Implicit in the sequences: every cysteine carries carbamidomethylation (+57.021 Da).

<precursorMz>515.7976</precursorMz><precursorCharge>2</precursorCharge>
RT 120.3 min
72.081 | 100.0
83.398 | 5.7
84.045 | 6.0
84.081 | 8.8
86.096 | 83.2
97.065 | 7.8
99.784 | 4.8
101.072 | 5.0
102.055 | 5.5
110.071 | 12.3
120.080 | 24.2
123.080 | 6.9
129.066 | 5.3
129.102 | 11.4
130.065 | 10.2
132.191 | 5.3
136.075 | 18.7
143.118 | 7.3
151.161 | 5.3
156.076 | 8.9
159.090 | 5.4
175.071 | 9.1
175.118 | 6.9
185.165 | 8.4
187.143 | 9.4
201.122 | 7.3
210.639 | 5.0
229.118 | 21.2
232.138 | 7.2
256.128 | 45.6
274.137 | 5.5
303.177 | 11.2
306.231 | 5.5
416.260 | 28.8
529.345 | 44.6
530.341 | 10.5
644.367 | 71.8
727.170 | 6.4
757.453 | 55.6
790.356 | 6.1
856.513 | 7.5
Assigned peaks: 72.08 [immonium V], 86.10 [immonium L/I], 644.37 [y6], 757.45 [y7], 256.13 [b3-H2O], 529.35 [y5], 416.26 [y4], 229.12 [int. LD], 303.18 [y3], 175.07 [b2], 856.51 [y8], 201.12 [int. LD-CO], 232.14 [y2], 175.12 [y1], 274.14 [b3], 129.07 [int. AG], 101.07 [int. AG-CO]
Proposed peptide: SSVLDILAGR
Match probability: 99%
Modified residues: none
Molecular formula: C44H79N13O15
Theoretical neutral mass: 1029.5819 Da
Mass error: -1.2 ppm
Cleavages seen: 8 of 9
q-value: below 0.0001
Neutral mass: 1029.581 Da
Residues whose order the peaks leave open: none

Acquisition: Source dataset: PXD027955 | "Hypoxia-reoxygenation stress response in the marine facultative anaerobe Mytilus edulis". Source organism: Mytilus edulis. Sample details: material: digestive gland mitochondria; extract: phosphoprotein enrichment; treatment: normoxic control. The protease here was trypsin. Spectrometer: Q Exactive.